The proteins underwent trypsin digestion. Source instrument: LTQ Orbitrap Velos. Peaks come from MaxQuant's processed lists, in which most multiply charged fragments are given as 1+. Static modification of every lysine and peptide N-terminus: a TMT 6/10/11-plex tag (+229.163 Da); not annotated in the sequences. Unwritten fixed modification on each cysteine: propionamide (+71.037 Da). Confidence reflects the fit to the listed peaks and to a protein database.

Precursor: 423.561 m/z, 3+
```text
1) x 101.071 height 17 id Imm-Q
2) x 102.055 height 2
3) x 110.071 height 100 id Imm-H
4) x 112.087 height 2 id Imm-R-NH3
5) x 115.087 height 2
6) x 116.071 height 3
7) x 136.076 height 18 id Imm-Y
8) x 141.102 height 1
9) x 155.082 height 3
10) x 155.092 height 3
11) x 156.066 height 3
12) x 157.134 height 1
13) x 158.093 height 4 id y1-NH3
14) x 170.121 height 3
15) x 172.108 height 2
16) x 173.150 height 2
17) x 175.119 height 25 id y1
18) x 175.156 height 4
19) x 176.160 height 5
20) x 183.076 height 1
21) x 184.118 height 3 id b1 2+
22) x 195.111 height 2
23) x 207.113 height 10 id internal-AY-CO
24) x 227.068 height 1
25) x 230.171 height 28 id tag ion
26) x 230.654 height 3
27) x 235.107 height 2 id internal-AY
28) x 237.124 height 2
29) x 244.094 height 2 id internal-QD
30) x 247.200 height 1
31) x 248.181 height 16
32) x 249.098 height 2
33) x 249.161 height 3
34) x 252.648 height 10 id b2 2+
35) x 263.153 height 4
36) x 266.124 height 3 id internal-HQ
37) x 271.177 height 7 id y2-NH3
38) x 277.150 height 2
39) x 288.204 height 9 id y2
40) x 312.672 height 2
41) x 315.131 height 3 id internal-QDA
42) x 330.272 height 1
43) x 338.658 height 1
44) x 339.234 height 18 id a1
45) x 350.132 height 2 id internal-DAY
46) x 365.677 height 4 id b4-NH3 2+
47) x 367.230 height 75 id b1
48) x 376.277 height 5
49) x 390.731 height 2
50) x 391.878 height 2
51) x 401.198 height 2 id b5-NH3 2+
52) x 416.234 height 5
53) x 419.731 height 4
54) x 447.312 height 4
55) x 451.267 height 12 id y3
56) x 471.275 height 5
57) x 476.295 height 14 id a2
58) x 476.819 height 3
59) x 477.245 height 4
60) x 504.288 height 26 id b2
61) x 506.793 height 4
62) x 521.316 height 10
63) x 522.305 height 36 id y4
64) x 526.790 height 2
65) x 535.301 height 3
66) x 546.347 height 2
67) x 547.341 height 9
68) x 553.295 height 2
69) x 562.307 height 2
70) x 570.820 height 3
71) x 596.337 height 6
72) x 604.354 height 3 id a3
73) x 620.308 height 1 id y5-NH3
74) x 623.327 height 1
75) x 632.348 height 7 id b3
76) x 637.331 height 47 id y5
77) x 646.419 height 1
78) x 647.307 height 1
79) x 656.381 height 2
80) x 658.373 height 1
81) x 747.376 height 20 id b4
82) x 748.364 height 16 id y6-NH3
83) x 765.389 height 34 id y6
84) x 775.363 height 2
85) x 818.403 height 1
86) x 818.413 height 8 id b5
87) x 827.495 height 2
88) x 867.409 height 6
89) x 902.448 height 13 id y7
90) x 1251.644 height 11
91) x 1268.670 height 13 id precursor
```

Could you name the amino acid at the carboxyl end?
R, arginine.

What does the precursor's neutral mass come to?
1267.661 Da, found by subtracting 1.00728 from the m/z and multiplying the difference by 3.

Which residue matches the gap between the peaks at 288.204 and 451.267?
The step is 163.063; tyrosine (Y) has residue mass 163.063 and matches it.

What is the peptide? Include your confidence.
HHQDAYIR (confidence 0.99)

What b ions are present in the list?
b1, b2, b3, b4 and b5.

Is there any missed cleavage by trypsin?
It has none.